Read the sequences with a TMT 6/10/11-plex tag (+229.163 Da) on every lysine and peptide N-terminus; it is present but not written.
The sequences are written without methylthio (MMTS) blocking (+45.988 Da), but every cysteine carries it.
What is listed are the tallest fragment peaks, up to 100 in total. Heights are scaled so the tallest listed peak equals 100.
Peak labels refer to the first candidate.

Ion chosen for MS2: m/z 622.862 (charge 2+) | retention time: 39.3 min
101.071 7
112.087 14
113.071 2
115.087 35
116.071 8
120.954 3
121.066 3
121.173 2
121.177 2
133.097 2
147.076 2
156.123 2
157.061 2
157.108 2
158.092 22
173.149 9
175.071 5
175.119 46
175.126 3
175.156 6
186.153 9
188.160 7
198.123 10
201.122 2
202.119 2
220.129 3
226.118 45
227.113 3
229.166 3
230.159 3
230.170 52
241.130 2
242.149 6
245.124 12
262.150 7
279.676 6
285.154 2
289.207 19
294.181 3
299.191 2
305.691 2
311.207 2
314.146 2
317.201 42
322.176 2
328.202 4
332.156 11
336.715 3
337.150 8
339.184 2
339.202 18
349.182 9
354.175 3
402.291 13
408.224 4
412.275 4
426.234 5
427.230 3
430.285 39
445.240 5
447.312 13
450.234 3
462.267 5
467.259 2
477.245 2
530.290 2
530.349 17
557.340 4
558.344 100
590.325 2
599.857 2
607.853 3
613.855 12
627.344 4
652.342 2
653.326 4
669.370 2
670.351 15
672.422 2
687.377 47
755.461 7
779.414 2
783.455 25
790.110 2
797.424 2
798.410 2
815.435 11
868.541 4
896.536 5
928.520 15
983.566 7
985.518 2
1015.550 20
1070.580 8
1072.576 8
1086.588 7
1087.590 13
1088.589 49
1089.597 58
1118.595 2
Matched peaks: 175.119: y1 +R | 262.150: y2 +S | 349.182: y3 +S | 462.267: y4 +L | 590.325: y5 +Q | 687.377: y6 +P | 815.435: y7 +Q | 408.224: y7++ | 928.520: y8 +L | 317.201: b1 +S | 430.285: b2 +L | 558.344: b3 +Q | 783.455: b5 +PQ | 896.536: b6 +L | 983.566: b7 +S | 157.108: y1-H2O | 158.092: y1-NH3 | 245.124: y2-NH3 | 332.156: y3-NH3 | 445.240: y4-NH3 | 669.370: y6-H2O | 670.351: y6-NH3 | 797.424: y7-H2O | 798.410: y7-NH3 | 412.275: b2-H2O | 289.207: a1 | 402.291: a2 | 530.349: a3 | 755.461: a5 | 868.541: a6 | 613.855: parent-H2O++ | 147.076: internal-SS-CO | 157.061: internal-SS-H2O | 175.071: internal-SS | 198.123: internal-QP-CO | 201.122: internal-LS | 226.118: internal-QP | 242.149: internal-LQ | 339.202: internal-LQP | 354.175: internal-QPQ | 426.234: internal-PQLS | 467.259: internal-LQPQ | 101.071: immonium Q | 112.087: immonium R-NH3 | 230.170: whole tag
Suggested sequence: SLQPQLSSR - 0.99
Theoretical neutral mass: 1243.7087 Da; Bonds covered: 8 of 8; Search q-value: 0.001; Cleavage: one end was not made by the enzyme; Order taken from the database: none

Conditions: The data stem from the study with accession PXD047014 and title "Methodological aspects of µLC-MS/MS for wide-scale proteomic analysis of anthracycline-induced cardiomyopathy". The origin of the sample is Oryctolagus cuniculus. The study tests whether microflow LC-MS/MS can replace nanoflow LC-MS/MS for deep TMT-based proteomics, applied to rabbit left ventricular myocardium from severe daunorubicin-induced cardiomyopathy. Three daunorubicin-treated and three saline control rabbits were TMT-labelled, pooled, and analysed after 1D or 2D (high-pH fractionation) separation. LV myocardium lysed in SDC/urea, TCEP/MMTS, acetone precipitation, Lys-C/trypsin digestion, TMT 10-plex labelling and pooling, high-pH reversed-phase fractionation, microflow (HALO C18, 1 mm) or nanoflow LC on Q Exactive Plus, positive mode MS2. The sample: strain: New Zealand White; material: left ventricular myocardium; tmt channels: daunorubicin-treated and saline control, 3 animals each. Enzymatic digestion was performed using trypsin. Acquired with HCD fragmentation.